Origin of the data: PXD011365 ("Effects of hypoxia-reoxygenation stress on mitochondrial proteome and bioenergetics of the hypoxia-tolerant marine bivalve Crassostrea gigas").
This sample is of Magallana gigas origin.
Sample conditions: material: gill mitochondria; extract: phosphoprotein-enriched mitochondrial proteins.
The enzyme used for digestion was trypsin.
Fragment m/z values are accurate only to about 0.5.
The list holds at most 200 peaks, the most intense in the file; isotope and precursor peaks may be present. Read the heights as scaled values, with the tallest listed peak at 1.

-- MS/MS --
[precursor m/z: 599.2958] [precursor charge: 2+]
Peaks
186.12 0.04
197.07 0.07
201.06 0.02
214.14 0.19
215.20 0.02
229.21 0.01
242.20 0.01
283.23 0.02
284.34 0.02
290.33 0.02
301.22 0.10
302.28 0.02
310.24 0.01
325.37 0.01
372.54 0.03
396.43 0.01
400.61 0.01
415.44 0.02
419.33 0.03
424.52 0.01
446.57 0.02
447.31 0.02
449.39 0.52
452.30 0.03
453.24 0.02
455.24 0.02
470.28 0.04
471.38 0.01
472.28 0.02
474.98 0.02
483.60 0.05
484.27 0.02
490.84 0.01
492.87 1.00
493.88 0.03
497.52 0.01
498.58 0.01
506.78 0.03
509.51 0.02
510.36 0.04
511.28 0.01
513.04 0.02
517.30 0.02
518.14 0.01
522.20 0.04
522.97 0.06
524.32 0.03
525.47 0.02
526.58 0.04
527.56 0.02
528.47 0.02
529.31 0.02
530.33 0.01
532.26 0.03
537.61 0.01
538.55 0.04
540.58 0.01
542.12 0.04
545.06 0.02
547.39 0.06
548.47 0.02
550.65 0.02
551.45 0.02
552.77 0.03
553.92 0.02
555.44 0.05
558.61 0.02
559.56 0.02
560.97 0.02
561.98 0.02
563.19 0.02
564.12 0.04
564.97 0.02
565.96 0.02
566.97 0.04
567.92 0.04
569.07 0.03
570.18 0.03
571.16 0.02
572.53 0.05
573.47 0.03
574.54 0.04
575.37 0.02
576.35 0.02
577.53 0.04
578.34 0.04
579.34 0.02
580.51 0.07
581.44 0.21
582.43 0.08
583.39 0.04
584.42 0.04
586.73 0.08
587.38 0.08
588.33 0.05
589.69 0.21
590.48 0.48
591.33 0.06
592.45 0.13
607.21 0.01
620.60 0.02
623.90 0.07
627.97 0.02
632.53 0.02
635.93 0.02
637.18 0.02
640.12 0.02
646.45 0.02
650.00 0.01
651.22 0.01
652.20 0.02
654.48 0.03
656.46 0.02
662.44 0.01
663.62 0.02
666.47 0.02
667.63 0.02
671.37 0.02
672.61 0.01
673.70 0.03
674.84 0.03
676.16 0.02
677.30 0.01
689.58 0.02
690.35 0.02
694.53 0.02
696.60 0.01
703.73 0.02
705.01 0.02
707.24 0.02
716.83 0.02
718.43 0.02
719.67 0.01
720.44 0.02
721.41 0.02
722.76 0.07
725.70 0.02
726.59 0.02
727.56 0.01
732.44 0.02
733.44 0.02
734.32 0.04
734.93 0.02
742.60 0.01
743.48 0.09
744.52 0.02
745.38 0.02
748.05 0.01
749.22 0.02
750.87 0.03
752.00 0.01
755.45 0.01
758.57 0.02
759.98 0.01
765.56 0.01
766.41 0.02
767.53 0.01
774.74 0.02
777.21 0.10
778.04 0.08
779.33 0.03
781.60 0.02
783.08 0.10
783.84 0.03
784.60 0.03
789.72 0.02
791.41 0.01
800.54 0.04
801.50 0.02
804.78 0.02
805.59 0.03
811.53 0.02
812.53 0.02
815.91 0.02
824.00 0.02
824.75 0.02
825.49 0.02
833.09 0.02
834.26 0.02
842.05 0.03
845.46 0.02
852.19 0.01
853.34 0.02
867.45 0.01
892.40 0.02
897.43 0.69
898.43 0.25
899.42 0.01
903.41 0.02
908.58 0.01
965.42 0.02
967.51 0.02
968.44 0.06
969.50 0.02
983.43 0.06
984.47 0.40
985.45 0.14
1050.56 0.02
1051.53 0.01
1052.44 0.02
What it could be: {"NVSPGPGGIEDR": "almost certain"}
Modifications: none; Chemical formula: C49H80N16O19; Intensity explained: 45%; Order not fixed by the main ion series: N1-V2, P4-G5, I9-R12
Annotation:
186.12 → a2
197.07 → b2-NH3
214.14 → b2
301.22 → b3
449.39 → y9++
492.87 → y10++
532.26 → y4
590.48 → precursor-H2O++
592.45 → b7-NH3
646.45 → y6
743.48 → y7
744.52 → y7 isotope
897.43 → y9
898.43 → y9 isotope
967.51 → y10-NH3
984.47 → y10
985.45 → y10 isotope